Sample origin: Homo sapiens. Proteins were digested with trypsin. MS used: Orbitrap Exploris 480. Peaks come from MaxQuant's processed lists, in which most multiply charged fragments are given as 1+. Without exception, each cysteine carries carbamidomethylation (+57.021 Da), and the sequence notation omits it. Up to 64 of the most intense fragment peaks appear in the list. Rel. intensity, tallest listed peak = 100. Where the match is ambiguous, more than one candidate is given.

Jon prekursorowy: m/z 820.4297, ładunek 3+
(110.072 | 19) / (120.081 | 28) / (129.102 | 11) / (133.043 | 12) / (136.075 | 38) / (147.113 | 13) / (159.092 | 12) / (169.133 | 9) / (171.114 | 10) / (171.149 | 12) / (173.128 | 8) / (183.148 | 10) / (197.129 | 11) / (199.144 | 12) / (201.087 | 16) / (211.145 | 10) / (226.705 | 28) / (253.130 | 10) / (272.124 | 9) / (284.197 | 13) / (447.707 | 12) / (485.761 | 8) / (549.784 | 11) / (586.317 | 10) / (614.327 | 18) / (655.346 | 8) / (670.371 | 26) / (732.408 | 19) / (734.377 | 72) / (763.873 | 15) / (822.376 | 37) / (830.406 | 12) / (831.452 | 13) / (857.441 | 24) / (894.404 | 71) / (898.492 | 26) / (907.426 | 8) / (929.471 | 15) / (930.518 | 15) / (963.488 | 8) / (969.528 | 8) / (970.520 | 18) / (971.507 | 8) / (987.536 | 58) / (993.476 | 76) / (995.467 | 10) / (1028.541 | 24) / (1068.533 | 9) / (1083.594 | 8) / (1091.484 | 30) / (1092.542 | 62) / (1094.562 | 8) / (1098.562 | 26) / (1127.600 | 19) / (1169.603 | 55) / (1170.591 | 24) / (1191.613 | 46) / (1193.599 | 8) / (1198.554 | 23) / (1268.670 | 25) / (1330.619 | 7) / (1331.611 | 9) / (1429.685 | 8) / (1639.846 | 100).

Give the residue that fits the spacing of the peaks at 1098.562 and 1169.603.
Delta = 71.041; match: alanine (A) (residue mass 71.037).

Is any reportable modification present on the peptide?
Yes, it is modified: oxidation on M20.

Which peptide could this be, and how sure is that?
GLLCGLGAGVAEAVVVVCPM[+15.9949]ETIK
Confidence in the match: almost certain

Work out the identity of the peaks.
y1-H2O 129.10, C(cam) immonium 133.04, y1 147.11, b2 171.11, int AEA 272.12, b3 284.20, y7^2 447.71, b6 614.33, y6 734.38, y7-CH4SO 830.41, y7 894.40, b10 898.49, b11 969.53, y19-NH3^2 971.51, y8 993.48, y9-CH4SO 1028.54, y9 1092.54, b12 1098.56, b13 1169.60, y10 1191.61, b14 1268.67

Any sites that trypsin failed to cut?
None.

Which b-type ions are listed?
b2, b3, b6, b10, b11, b12, b13 and b14.